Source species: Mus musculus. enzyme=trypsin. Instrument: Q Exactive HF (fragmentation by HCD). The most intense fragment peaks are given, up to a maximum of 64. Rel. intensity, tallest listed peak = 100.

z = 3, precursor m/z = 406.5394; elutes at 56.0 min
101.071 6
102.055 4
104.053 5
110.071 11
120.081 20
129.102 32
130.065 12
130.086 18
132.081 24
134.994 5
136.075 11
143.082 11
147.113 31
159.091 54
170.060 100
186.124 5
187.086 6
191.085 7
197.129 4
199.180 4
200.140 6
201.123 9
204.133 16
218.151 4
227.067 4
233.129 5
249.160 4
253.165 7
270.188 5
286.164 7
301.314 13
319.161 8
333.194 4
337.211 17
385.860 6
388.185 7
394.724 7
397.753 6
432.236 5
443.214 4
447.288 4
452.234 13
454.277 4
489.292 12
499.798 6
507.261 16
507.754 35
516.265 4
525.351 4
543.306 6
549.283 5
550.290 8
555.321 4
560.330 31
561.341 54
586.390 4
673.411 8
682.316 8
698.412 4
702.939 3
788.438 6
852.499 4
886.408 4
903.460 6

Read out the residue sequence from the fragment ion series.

Precursor at m/z 406.5394 and 3+, hence neutral mass 1216.596 Da.

From the C-terminus, the y series, with water plus one proton (19.018) as its origin:
y1 147.113: +128.095 = K
y2 333.194: +186.081 = W
y3 489.292: +156.098 = R
y4 560.330: +71.038 = A
y5 673.411: +113.081 = L/I
y6 788.438: +115.027 = D
y7 903.460: +115.022 = D
From the final y ion to the full peptide (MH+): 314.14 = a gap that may be Q + W (this step gives no order)

Partial sequence: [314.14 Da]DDLARWK. Leu and Ile weigh the same, so both are written L.

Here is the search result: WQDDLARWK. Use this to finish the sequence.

WQ weighs 314.138, for the gap of 314.14.
Whole peptide: calculated 1216.599 Da, measured 1216.596.

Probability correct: 99%
Fragment ions:
- 101.071: imm(Q)
- 129.102: y(1)-H2O
- 130.086: y(1)-NH3
- 147.113: y(1)
- 159.091: imm(W)
- 333.194: y(2)
- 337.211: y(5)++
- 394.724: y(6)++
- 443.214: b(7)++
- 452.234: y(7)++
- 489.292: y(3)
- 507.261: y(8)-H2O++
- 507.754: y(8)-NH3++
- 516.265: y(8)++
- 543.306: y(4)-NH3
- 560.330: y(4)
- 673.411: y(5)
- 788.438: y(6)
- 903.460: y(7)